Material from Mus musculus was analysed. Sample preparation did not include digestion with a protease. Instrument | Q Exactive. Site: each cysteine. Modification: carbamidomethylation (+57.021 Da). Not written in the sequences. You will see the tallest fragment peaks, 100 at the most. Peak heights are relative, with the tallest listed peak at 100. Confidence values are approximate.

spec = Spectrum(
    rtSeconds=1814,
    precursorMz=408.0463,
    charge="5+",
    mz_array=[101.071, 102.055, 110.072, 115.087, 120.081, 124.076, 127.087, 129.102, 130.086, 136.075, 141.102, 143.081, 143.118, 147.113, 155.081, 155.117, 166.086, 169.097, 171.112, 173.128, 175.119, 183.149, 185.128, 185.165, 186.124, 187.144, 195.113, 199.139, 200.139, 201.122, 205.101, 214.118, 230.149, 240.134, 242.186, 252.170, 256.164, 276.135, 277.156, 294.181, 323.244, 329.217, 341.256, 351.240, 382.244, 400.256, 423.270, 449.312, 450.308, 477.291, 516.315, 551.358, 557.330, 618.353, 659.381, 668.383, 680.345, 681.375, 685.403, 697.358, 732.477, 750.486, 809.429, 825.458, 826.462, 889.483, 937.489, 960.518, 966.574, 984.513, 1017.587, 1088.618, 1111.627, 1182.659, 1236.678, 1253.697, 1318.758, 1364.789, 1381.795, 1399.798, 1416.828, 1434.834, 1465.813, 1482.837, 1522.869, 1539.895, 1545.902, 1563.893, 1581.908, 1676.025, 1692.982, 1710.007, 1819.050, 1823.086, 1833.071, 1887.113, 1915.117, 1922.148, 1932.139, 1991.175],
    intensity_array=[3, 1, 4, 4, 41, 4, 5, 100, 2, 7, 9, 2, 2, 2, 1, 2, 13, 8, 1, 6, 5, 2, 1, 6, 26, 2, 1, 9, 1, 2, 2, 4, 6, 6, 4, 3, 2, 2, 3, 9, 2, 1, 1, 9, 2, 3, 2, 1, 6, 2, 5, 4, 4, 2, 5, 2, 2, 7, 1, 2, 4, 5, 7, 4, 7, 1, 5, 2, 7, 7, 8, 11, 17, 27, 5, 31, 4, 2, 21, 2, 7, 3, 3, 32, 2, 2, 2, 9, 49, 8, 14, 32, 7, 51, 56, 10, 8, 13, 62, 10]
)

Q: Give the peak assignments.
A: {"y1": 166.086, "y2": 294.181, "y5": 697.358, "y6": 825.458, "y9": 1111.627, "y10": 1182.659, "y11": 1253.697, "y12": 1381.795, "y13": 1482.837, "y14": 1581.908, "y15": 1710.007, "y16": 1823.086, "y17": 1922.148, "b2": 214.118, "y2-NH3": 277.156, "y5-NH3": 680.345, "y11-NH3": 1236.678, "y11-H2O 2+": 618.353, "y13-NH3": 1465.813, "y14-H2O": 1563.893, "y15-NH3": 1692.982, "a2": 186.124, "internal-AA-CO": 115.087, "internal-AA": 143.081, "internal-VT-CO": 173.128, "internal-KA": 200.139, "internal-VT": 201.122, "internal-TK": 230.149, "internal-LK": 242.186, "internal-QF": 276.135, "internal-KVT": 329.217, "internal-VLK": 341.256, "internal-VTKA": 400.256, "imm. Q": 101.071, "imm. F": 120.081}

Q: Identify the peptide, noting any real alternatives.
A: NVLKVTKAAGTKKQFQKF
Chance of being right: 0.99

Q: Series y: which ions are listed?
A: y1, y2, y5, y6, y9, y10, y11, y12, y13, y14, y15, y16 and y17.